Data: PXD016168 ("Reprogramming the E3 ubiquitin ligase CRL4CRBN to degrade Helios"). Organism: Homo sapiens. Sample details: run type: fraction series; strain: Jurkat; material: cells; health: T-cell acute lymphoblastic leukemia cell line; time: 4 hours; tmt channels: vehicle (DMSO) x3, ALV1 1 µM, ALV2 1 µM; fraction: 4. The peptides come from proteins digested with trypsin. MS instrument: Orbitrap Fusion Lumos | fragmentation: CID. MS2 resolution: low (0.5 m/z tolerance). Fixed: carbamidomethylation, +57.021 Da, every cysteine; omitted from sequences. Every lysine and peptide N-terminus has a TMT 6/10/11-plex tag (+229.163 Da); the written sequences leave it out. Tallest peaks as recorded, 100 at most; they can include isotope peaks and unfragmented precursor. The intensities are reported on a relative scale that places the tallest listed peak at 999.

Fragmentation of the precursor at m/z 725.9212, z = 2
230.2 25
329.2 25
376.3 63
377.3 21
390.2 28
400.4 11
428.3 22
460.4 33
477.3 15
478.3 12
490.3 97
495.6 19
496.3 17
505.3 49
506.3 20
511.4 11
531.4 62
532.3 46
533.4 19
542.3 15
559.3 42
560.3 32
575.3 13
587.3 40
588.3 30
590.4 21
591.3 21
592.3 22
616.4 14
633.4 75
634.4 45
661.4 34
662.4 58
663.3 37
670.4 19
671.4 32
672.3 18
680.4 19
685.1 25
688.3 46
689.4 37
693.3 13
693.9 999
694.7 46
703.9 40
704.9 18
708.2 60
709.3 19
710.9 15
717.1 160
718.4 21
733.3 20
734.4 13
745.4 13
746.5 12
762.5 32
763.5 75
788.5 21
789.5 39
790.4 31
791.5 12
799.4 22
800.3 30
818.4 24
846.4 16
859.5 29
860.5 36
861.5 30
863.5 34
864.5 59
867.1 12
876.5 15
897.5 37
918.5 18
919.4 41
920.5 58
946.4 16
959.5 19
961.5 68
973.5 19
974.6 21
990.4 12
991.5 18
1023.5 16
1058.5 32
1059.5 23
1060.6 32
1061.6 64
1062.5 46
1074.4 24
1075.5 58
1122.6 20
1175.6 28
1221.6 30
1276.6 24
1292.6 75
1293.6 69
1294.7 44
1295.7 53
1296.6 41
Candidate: VVM(ox)ITGDNK (prob. 99%)
Modified residues: oxidation on M3
Formula: C57[13C]8H113N13[15N]2O19S
Monoisotopic mass: 1449.8267 Da
Error: +0.8 ppm
Backbone bonds with an ion: 6 of 8
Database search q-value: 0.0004
Measured neutral mass: 1449.828 Da
Order not fixed by the main ion series: M3-I4, G6-D7
Identified fragments: 329.2: b1, 376.3: y1, 377.3: y1 M+1, 428.3: b2, 490.3: y2, 587.3: y3-H2O, 662.4: y4, 717.1: precursor-H2O++, 763.5: y5, 789.5: b5, 859.5: y6-NH3, 961.5: b7, 1058.5: b8-NH3, 1059.5: b8-NH3 M+1, 1075.5: b8